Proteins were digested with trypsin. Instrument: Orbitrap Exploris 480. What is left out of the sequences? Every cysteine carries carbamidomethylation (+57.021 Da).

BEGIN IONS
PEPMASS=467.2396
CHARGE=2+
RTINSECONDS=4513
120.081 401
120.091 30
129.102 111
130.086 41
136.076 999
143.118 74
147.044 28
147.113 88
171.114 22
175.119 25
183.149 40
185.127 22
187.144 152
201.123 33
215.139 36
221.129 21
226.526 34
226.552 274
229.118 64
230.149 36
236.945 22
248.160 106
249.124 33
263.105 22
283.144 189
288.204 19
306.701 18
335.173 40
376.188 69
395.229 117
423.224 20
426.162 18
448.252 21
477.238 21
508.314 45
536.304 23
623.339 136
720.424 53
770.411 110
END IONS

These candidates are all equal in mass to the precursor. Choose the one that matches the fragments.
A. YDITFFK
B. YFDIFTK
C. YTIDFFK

YFDIFTK, option B.

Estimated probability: 99%
Fragment annotation: imm F = 120.081; y1-H2O = 129.102; y1-NH3 = 130.086; imm Y = 136.076; y1 = 147.113; DI-CO internal = 201.123; FT-CO internal = 221.129; DI internal = 229.118; y2-H2O = 230.149; y2 = 248.160; FT internal = 249.124; FD internal = 263.105; a2 = 283.144; FDI internal = 376.188; y3 = 395.229; b3 = 426.162; DIFT internal = 477.238; y4 = 508.314; y5 = 623.339; y6 = 770.411